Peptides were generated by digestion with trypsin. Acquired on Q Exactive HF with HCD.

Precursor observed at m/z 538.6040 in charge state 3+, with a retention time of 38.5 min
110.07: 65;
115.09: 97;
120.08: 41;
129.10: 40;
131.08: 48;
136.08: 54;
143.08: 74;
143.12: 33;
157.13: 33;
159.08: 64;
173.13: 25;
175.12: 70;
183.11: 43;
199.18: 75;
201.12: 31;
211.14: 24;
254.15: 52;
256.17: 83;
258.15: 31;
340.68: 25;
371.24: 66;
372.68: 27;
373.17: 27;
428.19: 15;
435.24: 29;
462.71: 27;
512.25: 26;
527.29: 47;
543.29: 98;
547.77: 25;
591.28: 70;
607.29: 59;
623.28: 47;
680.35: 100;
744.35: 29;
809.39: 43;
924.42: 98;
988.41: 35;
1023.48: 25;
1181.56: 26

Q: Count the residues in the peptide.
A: Its length is 15 residues.

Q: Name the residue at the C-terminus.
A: Arginine (R)

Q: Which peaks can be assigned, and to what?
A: {"175.12": "y1", "435.24": "y3", "607.29": "y5", "744.35": "y6", "372.68": "y6 2+", "988.41": "y8", "623.28": "y11 2+", "143.08": "b2", "256.17": "b3", "371.24": "y3-CH4SO", "543.29": "y5-CH4SO", "680.35": "y6-CH4SO", "340.68": "y6-CH4SO 2+", "809.39": "y7-CH4SO", "428.19": "y7-H2O 2+", "924.42": "y8-CH4SO", "1181.56": "y11-CH4SO", "591.28": "y11-CH4SO 2+", "115.09": "a2", "258.15": "int SAV", "373.17": "int SAVD", "110.07": "imm H"}

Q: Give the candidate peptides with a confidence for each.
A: AAIISAVDEHGDLM(ox)R, probability 99%

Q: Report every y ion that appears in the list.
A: y1, y3, y5, y6, y8 and y11.

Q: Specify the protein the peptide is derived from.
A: GLNA, glutamine synthase (GLNA, B7G6Q6), residues 385 to 399.

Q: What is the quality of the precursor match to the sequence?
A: That is an error of +1.4 ppm, since the calculated m/z is 538.6032.